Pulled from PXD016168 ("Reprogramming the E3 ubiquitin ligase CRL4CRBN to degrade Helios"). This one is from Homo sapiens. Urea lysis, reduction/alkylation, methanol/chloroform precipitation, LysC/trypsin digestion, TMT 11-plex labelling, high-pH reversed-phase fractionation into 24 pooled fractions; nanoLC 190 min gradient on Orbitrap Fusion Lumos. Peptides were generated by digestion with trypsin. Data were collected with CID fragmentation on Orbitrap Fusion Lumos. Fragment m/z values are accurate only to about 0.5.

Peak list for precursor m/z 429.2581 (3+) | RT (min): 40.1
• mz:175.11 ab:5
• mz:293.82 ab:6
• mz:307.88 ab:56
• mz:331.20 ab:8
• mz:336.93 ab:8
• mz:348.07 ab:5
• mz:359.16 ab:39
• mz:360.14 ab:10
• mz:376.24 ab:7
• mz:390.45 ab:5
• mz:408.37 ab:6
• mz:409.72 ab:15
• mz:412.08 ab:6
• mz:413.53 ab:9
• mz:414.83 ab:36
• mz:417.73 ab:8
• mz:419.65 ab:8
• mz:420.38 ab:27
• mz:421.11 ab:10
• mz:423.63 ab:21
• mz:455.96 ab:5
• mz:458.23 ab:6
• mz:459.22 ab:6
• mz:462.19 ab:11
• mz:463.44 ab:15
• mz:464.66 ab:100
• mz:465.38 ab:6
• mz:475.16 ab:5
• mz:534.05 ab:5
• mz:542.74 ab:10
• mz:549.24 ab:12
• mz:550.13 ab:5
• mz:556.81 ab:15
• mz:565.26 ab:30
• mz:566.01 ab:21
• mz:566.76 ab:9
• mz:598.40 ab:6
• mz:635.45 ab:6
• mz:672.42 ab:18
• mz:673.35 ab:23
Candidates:
1. [TMT6plex]-EVRPITWR - 0.98
Modifications: a TMT 6/10/11-plex tag on the N-terminus
Formula: C56[13C]4H97N16[15N]O14
Calculated mass: 1284.7505 Da
Precursor mass error: +1.5 ppm
Matched intensity: 54%
Protein: TBC1 domain family member 22B (TBC1D22B, Q9NU19)
Protein positions: 214-221
Species: Homo sapiens
Observed mass: 1284.752 Da
Ion assignments: 175.11 -> y(1), 307.88 -> b(3)(2+), 331.20 -> a(1), 336.93 -> y(5)(2+), 359.16 -> b(1), 360.14 -> b(1) iso1, 414.83 -> y(6)(2+), 458.23 -> b(2), 462.19 -> y(3), 463.44 -> b(6)(2+), 464.66 -> y(7)(2+), 556.81 -> b(7)(2+), 672.42 -> y(5)